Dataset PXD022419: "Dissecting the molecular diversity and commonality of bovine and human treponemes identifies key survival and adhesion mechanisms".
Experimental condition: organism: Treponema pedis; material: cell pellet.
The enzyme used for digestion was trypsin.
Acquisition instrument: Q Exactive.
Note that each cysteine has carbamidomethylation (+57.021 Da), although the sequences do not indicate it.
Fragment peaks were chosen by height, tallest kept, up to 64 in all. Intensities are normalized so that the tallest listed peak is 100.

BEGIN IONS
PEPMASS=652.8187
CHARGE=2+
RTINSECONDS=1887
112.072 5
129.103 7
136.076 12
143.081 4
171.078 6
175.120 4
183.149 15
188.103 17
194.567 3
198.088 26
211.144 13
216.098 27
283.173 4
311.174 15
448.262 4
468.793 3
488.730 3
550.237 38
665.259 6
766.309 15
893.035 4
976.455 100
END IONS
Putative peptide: NTLPLTDSGCAR
Conf.: 0.99
Runners-up: none found
Theoretical neutral mass: 1303.6190 Da | Precursor error: +2.9 ppm | Intensity explained: 84% | Bond coverage: 6 of 11 | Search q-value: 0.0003 | Observed mass: 1303.623 Da | Order not shown by the fragments: N1-T2, P4-L5, S8-A11
Peak annotations: y1 (175.120); y5 (550.237); y6 (665.259); y7 (766.309); y9 (976.455); y9^2+ (488.730); b2 (216.098); b2-18 (198.088); b3-18 (311.174); a2 (188.103); LP-28 internal (183.149); LP internal (211.144)